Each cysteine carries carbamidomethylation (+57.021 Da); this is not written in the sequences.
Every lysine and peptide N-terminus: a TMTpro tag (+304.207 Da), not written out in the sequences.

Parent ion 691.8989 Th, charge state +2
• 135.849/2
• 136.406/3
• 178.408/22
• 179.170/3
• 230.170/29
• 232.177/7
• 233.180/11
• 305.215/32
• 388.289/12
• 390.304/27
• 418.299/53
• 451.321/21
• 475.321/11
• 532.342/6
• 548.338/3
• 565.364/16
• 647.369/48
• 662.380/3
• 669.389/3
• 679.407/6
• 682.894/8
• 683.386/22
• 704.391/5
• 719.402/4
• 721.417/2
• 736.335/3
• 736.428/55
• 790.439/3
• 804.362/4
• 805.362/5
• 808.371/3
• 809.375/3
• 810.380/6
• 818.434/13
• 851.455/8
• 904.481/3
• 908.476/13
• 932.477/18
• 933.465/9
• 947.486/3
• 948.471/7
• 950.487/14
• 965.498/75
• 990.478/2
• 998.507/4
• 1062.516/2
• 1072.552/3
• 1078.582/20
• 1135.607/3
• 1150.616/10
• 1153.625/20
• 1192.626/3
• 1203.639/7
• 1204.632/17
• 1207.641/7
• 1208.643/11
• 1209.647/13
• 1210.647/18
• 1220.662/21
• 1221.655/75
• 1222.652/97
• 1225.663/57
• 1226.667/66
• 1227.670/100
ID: IGGDGNNK
Est. probability: 0.99
Modifications: only the fixed ones
Formula: C46[13C]14H101N13[15N]4O19
Mass error: +1.6 ppm
Share of listed intensity explained: 40%
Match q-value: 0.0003
Neutral mass: 1381.783 Da
Peak annotations:
tag ion: 305.215
a1+: 390.304
b1+: 418.299
y1+: 451.321
b2+: 475.321
b3+: 532.342
y2-NH3+: 548.338
y2+: 565.364
b4+: 647.369
y3-NH3+: 662.380
y3+: 679.407
precursor-H2O++: 682.894
precursor-NH3++: 683.386
b5+: 704.391
y4-NH3+: 719.402
y4+: 736.428
a6+: 790.439
b6+: 818.434
y5+: 851.455
a7+: 904.481
y6+: 908.476
b7+: 932.477
y7-H2O+: 947.486
y7-NH3+: 948.471
y7+: 965.498

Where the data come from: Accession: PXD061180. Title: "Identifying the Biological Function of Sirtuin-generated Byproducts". The sample was obtained from Homo sapiens. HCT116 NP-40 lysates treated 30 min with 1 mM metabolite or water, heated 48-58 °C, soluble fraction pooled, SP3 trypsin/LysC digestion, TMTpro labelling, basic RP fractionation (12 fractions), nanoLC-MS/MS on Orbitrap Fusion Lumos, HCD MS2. The sample: strain: HCT116; material: cell lysate; extract: soluble fraction after 48-58 °C heat gradient; multiplexed treatments: water control, O-acetyl-ADP-ribose, ADP-ribose, nicotinamide, NAD, AMP (1 mM each). Proteins were cut into peptides with trypsin. Instrument = Orbitrap Fusion Lumos; fragmentation = HCD.